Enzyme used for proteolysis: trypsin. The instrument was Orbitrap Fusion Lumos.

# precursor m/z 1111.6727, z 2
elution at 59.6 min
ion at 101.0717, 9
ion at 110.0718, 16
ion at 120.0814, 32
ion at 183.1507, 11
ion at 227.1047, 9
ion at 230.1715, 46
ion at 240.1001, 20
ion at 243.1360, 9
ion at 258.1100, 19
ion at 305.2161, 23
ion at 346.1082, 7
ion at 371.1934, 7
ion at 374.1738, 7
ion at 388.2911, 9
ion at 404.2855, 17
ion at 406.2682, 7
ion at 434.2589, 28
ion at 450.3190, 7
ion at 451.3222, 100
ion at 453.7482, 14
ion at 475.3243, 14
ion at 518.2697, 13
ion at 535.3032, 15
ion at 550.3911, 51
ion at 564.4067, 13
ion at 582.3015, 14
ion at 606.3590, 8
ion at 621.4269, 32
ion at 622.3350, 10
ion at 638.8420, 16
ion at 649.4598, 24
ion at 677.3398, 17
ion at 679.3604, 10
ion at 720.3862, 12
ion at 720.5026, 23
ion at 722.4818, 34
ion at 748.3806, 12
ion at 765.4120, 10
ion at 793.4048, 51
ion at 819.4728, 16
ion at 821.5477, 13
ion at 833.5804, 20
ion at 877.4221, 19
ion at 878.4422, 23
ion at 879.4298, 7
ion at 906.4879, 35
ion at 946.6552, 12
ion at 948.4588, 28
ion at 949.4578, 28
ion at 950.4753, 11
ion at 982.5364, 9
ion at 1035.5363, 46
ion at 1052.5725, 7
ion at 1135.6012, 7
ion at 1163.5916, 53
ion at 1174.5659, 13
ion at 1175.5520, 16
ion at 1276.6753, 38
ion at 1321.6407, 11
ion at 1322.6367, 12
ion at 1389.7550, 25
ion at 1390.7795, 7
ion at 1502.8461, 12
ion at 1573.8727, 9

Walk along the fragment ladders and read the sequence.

The precursor appears at m/z 1111.6727 with charge 2+; its neutral mass is 2221.331 Da.

For the y series, read from the C-terminus and start from water plus a proton (19.018):
y1 451.3222: +432.3044 = K(+304.21)
y2 550.3911: +99.0689 = V
y3 649.4598: +99.0687 = V
y4 720.5026: +71.0428 = A
y5 833.5804: +113.0778 = L/I
Between the last y ion and the whole peptide (MH+): 1388.76 = a gap that this step does not resolve

Beginning at a proton (1.007), read the b ions from the N-terminus:
b1 434.2589: +433.2516 = E with the terminal +304.21
b2 535.3032: +101.0443 = T
b3 622.3350: +87.0318 = S
b4 679.3604: +57.0254 = G
b5 793.4048: +114.0444 = N
b6 906.4879: +113.0831 = L/I
b7 1035.5363: +129.0484 = E
b8 1163.5916: +128.0553 = Q
b9 1276.6753: +113.0837 = L/I
b10 1389.7550: +113.0797 = L/I
b11 1502.8461: +113.0911 = L/I
b12 1573.8727: +71.0266 = A
From the last b ion to the whole peptide (MH+, less water): 630.45 = a gap that this step does not resolve

The peptide matched here is [+304.2071]-ETSGNLEQLLLAVVK[+304.2071]; its mass is calculated as 2221.318 Da. Note that the steps do not separate L from I.

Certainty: 0.99
Ions assigned:
y1 451.3222
y2 550.3911
y3 649.4598
y4 720.5026
y5 833.5804
b1 434.2589
b2 535.3032
b3 622.3350
b4 679.3604
b5 793.4048
b6 906.4879
b7 1035.5363
b8 1163.5916
b9 1276.6753
b10 1389.7550
b11 1502.8461
b12 1573.8727
a1 406.2682
a5 765.4120
a8 1135.6012
EQ-H2O internal 240.1001
LE internal 243.1360
EQ internal 258.1100
LEQ internal 371.1934
immonium Q 101.0717
cleaved tag 305.2161